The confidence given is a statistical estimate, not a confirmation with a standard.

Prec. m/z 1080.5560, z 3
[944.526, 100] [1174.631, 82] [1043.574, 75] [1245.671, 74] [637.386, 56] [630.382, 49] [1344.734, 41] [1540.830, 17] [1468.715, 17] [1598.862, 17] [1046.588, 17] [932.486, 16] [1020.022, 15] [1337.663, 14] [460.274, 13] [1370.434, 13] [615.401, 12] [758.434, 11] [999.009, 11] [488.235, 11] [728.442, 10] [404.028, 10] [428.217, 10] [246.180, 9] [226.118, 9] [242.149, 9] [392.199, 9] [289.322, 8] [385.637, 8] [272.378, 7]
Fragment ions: 226.12: b2-H2O, 246.18: y2, 392.20: int. PFF, 460.27: y4, 488.24: int. AMVW, 630.38: y6, 758.43: y7, 932.49: b8, 944.53: y8, 1043.57: y9, 1174.63: b10, 1245.67: y11, 1337.66: b11, 1344.73: y12, 1468.72: b12, 1540.83: y14
Putative peptide: DKPFFPSLIEYMSSGPVVAMVWQGLDVVK (prob. 90%)
Elemental formula: C152H231N33O41S2 | Theoretical neutral mass: 3238.6447 Da | Mass error: +0.5 ppm | From protein: Nucleoside diphosphate kinase (ndk-1, Q93576) | Taxon: Caenorhabditis elegans | Measured neutral mass: 3238.646 Da

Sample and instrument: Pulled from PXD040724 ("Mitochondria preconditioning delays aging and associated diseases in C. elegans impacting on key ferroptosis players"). The sample material stems from Caenorhabditis elegans. Sample conditions: material: whole worms; extract: tryptic digest of worm lysate. Protease used: trypsin. Instrument used: Q Exactive.